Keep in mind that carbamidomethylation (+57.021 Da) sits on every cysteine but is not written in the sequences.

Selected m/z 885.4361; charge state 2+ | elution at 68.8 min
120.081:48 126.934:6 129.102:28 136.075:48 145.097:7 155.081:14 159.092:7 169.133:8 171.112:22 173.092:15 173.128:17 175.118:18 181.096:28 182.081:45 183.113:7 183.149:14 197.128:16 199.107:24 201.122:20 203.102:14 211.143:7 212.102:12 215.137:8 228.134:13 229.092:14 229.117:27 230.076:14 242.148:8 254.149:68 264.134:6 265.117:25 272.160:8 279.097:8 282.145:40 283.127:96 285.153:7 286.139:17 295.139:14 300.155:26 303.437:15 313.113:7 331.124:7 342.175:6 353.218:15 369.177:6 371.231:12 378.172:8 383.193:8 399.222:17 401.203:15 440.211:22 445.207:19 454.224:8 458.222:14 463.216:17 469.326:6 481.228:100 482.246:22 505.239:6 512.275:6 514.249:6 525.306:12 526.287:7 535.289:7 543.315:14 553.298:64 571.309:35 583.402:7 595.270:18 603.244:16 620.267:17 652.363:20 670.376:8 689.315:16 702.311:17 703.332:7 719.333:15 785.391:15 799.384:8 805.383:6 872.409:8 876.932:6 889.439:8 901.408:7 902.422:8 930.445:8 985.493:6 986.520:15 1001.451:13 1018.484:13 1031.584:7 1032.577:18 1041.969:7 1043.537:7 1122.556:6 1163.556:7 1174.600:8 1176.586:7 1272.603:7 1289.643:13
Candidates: {"ATVEGLVDYLNNPTTY": "99%"}
PTMs: none; Intensity explained: 62%; Bonds covered: 11 of 15; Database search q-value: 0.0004; Precursor neutral mass: 1768.858 Da
Ions assigned: Imm-Y at 136.075, a2 at 145.097, b2-H2O at 155.081, int(GL) at 171.112, b2 at 173.092, int(TV-CO) at 173.128, int(PT-H2O) at 181.096, y1 at 182.081, int(TV-H2O) at 183.113, int(PT) at 199.107, int(TV) at 201.122, int(TT) at 203.102, int(NP) at 212.102, int(LN) at 228.134, int(NN) at 229.092, int(VE) at 229.117, b3-H2O at 254.149, y2-H2O at 265.117, b3 at 272.160, int(DY) at 279.097, int(EGL-H2O) at 282.145, y2 at 283.127, int(VEG) at 286.139, int(EGL) at 300.155, int(LNN) at 342.175, b4-H2O at 383.193, int(VEGL) at 399.222, b4 at 401.203, b5-H2O at 440.211, b5 at 458.222, y4-H2O at 463.216, y4 at 481.228, int(YLNN) at 505.239, a6 at 543.315, b6-H2O at 553.298, b6 at 571.309, y5 at 595.270, b7-H2O at 652.363, b7 at 670.376, b8 at 785.391, b9-H2O at 930.445, b10-H2O at 1043.537, b12-NH3 at 1272.603, b12 at 1289.643

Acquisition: Protein digestion was performed with trypsin. Which fragmentation method? HCD.